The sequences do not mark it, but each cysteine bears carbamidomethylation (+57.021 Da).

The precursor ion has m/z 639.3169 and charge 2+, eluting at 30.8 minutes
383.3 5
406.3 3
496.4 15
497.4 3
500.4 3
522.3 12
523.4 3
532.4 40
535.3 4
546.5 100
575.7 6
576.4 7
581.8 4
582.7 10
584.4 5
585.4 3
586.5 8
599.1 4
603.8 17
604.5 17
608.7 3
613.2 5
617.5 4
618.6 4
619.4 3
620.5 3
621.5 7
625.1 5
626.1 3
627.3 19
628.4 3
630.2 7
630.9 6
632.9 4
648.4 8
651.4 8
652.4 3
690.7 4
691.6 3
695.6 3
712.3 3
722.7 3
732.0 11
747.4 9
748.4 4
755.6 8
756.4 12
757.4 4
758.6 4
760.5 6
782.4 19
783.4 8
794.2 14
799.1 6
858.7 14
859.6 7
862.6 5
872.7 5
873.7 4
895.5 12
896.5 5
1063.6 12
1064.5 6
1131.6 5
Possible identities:
#1 ADPVIMEPMFK | 99%
PTMs: none
Formula: C58H92N12O16S2
Monoisotopic mass: 1276.6196 Da
Mass error: -0.3 ppm
Intensity explained: 45%
Neutral mass: 1276.619 Da
Order not shown by the fragments: P3-V4, P8-F10
Fragment matches:
ion	m/z
y9++	546.5
y6	782.4
b6	627.3
y10++	603.8
b5	496.4
b7	756.4
y4	522.3
y7	895.5
y5	651.4
y6 iso1	783.4
b4	383.3
y7 iso1	896.5
b10	1131.6
b7 iso1	757.4
b5 iso1	497.4
b6 iso1	628.4
y4 iso1	523.4
y5 iso1	652.4

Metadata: Sample: Eubacterium limosum. The sample: strain: ATCC 8486; material: cells; medium: defined medium with 50 mM proline betaine; treatment: growth substrate proline betaine. Protease for the digest: trypsin. The measurements were made on Orbitrap Fusion. The fragment scans are low resolution (about ±0.5 m/z).